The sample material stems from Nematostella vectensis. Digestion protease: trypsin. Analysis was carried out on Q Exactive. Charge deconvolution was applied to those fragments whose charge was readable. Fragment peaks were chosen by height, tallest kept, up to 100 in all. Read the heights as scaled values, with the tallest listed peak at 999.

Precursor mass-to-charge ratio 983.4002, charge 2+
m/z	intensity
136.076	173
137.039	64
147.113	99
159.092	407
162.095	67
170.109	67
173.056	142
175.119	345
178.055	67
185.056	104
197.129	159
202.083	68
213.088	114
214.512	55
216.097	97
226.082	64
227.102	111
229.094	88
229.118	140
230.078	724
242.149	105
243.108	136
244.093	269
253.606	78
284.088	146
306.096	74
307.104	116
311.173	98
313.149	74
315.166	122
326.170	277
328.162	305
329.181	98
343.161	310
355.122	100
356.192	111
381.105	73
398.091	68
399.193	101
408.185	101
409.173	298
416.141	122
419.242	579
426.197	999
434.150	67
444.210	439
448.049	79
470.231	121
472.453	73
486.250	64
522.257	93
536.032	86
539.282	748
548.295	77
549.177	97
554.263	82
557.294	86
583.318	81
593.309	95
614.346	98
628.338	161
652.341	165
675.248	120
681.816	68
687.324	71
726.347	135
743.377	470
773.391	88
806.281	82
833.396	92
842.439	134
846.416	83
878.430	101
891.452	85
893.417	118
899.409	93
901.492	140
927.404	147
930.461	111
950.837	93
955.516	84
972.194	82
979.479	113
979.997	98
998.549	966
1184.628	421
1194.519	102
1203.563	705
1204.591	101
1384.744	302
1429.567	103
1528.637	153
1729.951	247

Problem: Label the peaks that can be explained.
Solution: {"y(3) +GDD": 306.096, "y(4) +Q": 434.150, "y(5) +D": 549.177, "y(7) +QE": 806.281, "b(2) +DN": 230.078, "b(3) +L": 343.161, "b(4) +T": 444.210, "b(5) +L": 557.294, "b(6) +W": 743.377, "y(4)-H2O": 416.141, "b(4)-H2O": 426.197, "b(5)-H2O": 539.282, "b(6)-NH3": 726.347, "a(2)": 202.083, "a(3)": 315.166, "NLT-H2O internal": 311.173, "NLT internal": 329.181, "immonium W": 159.092}

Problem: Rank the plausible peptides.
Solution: {"DNLTLWSSENQEDQGDD": 0.99}

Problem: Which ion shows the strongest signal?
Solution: Peak at m/z 426.197, assigned b(4)-H2O: the first 4 residues (DNLT), charge 1+ after loss of water.

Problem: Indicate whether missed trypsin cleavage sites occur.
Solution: None present.

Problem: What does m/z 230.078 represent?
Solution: m/z 230.078 is b(2): the first 2 residues (DN), charge 1+.